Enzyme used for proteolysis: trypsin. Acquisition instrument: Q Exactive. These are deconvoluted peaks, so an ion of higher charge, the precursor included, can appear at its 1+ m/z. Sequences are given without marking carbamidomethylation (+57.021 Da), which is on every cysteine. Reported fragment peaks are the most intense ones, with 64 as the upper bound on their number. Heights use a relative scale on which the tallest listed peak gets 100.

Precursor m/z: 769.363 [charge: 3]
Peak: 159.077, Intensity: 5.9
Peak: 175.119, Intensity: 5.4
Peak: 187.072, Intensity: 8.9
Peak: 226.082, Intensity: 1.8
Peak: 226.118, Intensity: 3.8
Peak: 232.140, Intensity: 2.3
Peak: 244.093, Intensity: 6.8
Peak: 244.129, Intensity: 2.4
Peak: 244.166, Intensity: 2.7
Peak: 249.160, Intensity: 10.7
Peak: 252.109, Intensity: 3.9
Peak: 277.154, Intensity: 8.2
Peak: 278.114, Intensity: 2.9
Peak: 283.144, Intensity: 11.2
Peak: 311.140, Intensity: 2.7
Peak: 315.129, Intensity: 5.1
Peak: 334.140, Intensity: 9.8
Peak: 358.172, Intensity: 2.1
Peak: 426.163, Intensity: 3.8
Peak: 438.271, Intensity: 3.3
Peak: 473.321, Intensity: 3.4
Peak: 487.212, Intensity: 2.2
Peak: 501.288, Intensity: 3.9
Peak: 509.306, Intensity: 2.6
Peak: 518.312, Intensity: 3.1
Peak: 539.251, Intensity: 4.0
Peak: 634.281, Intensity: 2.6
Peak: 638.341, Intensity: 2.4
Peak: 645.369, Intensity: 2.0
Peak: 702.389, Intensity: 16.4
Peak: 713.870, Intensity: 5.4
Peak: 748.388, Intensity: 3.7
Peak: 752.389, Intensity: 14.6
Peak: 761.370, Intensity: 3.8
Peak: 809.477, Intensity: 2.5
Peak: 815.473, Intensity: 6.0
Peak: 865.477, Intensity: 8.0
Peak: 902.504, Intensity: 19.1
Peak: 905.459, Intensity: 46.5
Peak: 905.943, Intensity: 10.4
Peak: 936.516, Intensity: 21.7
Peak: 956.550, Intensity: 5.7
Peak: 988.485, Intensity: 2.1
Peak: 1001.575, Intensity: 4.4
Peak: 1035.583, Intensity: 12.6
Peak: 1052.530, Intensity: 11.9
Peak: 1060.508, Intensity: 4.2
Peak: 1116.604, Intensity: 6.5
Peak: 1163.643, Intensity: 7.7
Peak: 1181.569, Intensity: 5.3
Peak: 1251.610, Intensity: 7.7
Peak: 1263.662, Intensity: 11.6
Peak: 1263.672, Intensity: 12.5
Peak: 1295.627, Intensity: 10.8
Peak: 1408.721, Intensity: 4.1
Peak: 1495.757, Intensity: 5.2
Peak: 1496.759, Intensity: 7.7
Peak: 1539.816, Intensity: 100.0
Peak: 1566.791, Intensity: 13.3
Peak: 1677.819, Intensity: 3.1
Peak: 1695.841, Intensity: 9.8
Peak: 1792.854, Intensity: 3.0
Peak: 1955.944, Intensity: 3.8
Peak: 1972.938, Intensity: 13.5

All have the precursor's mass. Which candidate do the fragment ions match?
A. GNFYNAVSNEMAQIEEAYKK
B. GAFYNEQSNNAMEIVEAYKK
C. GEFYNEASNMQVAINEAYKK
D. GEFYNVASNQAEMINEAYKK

Option C, GEFYNEASNMQVAINEAYKK. Matched b and y ions by option: 3 for A, 4 for B, 16 for C and 11 for D.

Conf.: 0.99
Interpreted peaks: 159.077 (a2) | 187.072 (b2) | 315.129 (internal NEA) | 334.140 (b3) | 438.271 (y3) | 509.306 (y4) | 748.388 (y13²⁺) | 752.389 (y6) | 865.477 (y7) | 936.516 (y8) | 1035.583 (y9) | 1060.508 (y18²⁺) | 1163.643 (y10) | 1408.721 (y12) | 1495.757 (y13) | 1496.759 (y13 isotope) | 1566.791 (y14) | 1677.819 (y15-H2O) | 1695.841 (y15) | 1792.854 (y16-NH3) | 1972.938 (y17)